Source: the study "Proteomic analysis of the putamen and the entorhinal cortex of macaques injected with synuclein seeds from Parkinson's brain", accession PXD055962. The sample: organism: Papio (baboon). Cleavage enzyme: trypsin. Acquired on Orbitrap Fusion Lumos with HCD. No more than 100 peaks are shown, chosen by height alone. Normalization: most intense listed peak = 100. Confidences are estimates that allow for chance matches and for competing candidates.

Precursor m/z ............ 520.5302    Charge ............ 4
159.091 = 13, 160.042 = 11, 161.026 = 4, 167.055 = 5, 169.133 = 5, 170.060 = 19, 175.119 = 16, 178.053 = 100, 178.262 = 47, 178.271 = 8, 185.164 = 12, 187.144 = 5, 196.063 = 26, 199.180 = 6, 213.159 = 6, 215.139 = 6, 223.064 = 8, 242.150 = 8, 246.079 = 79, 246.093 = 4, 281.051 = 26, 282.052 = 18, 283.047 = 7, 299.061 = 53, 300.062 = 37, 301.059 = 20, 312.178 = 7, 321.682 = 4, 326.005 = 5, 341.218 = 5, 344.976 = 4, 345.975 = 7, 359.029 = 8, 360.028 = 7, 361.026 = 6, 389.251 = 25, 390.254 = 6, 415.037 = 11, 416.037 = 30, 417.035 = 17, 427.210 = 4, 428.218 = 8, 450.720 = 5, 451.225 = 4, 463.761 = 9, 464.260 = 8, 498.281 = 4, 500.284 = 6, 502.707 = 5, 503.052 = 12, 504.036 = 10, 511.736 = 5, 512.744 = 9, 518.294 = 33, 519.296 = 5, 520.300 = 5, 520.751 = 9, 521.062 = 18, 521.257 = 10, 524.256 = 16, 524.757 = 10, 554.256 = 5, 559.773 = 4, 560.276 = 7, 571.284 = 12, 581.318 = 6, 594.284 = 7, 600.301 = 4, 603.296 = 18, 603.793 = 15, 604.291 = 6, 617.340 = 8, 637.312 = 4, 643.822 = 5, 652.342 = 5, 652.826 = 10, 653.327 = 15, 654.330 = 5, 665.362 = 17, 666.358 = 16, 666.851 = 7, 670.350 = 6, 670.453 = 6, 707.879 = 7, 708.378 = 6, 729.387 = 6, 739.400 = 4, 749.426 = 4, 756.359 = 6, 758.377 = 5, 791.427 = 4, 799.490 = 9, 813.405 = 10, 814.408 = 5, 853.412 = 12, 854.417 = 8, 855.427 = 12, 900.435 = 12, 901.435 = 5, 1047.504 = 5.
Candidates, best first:
1. VLQYHKPVQASYFETLR [strong]
Modifications: none; Cleavages seen: 6 of 16; Stretches of unproven order: V1-L2, Y4-Y12, T15-L16
Interpreted peaks: y1 (175.119); y3 (389.251); y4 (518.294); y5 (665.362); b2 (213.159); b3 (341.218); b12^2 (707.879); y4-H2O (500.284); b11-H2O^2 (617.340); a2 (185.164); y3+i (390.254); y4+i (519.296); b12^2+i (708.378)